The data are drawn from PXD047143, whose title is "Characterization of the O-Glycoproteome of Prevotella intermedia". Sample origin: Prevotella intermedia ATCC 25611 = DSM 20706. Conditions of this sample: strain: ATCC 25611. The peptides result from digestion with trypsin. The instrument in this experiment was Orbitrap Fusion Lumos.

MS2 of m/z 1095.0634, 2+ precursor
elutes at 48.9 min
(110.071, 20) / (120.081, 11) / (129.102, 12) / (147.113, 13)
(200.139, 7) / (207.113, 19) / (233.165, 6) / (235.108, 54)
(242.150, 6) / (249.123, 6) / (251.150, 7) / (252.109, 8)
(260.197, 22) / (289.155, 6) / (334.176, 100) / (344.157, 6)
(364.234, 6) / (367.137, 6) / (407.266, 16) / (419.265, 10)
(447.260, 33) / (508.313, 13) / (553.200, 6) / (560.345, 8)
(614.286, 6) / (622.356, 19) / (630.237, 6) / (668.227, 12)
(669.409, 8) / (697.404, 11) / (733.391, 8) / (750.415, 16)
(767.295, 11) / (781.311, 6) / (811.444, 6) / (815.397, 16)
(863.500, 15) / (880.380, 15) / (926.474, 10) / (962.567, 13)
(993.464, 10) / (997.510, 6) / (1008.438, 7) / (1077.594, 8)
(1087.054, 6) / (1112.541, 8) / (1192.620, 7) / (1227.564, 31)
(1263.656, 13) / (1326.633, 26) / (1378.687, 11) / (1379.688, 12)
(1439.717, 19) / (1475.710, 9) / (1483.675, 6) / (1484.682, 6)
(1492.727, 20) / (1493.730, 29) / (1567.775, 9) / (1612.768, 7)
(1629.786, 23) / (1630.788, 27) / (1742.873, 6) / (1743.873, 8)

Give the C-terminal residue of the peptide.
Lysine (K).

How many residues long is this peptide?
Its length is 19 residues.

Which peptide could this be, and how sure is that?
SFVLLHNDADDVLQNTFLK, probability 99%

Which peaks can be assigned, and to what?
- imm. H, 110.071
- imm. F, 120.081
- y1-H2O, 129.102
- y1, 147.113
- a2, 207.113
- b2, 235.108
- internal LQ, 242.150
- internal TF, 249.123
- internal LH, 251.150
- internal HN, 252.109
- y2, 260.197
- b3, 334.176
- internal QNT, 344.157
- internal LLH, 364.234
- internal HND, 367.137
- y3, 407.266
- a4, 419.265
- b4, 447.260
- y4, 508.313
- b5, 560.345
- b11^2, 614.286
- y5, 622.356
- a6, 669.409
- b6, 697.404
- y6-NH3, 733.391
- y6, 750.415
- b7, 811.444
- y14^2, 815.397
- y7, 863.500
- b8, 926.474
- y8, 962.567
- b9, 997.510
- y9, 1077.594
- b10, 1112.541
- y10, 1192.620
- b11, 1227.564
- y11, 1263.656
- b12, 1326.633
- y12, 1378.687
- y12+i, 1379.688
- b13, 1439.717
- y13-NH3, 1475.710
- y13, 1492.727
- y13+i, 1493.730
- b14, 1567.775
- y14-NH3, 1612.768
- y14, 1629.786
- y14+i, 1630.788
- y15, 1742.873
- y15+i, 1743.873

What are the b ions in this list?
b2, b3, b4, b5, b6, b7, b8, b9, b10, b11, b12, b13 and b14.

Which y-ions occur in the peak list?
y1, y2, y3, y4, y5, y6, y7, y8, y9, y10, y11, y12, y13, y14 and y15.

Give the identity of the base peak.
Assignment for m/z 334.176: b3, i.e. the first 3 residues (SFV), charge 1+.

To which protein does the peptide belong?
RNA polymerase sigma factor (CTI18_07995, A0A2G8ICV1), residues 40 to 58.